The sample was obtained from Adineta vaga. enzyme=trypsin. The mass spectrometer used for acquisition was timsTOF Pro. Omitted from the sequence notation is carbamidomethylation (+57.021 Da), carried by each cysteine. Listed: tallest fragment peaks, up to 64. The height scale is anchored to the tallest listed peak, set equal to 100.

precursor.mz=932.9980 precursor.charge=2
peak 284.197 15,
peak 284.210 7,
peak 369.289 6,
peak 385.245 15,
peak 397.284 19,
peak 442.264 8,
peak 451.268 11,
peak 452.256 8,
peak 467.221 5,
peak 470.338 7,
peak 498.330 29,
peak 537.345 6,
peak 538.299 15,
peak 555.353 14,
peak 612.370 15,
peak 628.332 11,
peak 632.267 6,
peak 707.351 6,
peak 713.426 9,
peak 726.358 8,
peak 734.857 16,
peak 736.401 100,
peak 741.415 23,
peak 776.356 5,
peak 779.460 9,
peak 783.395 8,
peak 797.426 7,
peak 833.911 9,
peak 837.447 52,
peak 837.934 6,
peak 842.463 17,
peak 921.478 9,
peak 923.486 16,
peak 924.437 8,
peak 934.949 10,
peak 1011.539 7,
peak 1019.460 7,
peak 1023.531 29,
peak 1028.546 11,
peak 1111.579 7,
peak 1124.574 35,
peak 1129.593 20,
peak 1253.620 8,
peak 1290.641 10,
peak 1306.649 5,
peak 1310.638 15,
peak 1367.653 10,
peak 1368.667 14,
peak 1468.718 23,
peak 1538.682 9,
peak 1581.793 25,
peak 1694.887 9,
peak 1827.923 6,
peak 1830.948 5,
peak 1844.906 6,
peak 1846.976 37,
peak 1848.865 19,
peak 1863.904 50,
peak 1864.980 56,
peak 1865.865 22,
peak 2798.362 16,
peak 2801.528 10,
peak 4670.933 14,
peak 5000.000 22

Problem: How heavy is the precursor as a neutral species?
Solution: Result 1863.981 Da; calc: (m/z − 1.00728) × 2.

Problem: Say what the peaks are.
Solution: {"y3": 451.27, "y4": 538.30, "y6": 736.40, "y7": 837.45, "y8": 1023.53, "y9": 1124.57, "y10": 1253.62, "y11": 1310.64, "y12": 1367.65, "y13": 1468.72, "y13 2+": 734.86, "y14": 1581.79, "y15": 1694.89, "b3": 284.20, "b4": 397.28, "b5": 498.33, "b6": 555.35, "b7": 612.37, "b8": 741.42, "b9": 842.46, "b10": 1028.55, "b11": 1129.59, "b6-H2O": 537.35, "b11-H2O": 1111.58, "a4": 369.29, "a5": 470.34, "prec": 1864.98, "internal-ILTG": 385.25, "y12 M+1": 1368.67}

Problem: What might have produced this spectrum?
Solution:
1) GLILTGGETWTPTSYIR: 99%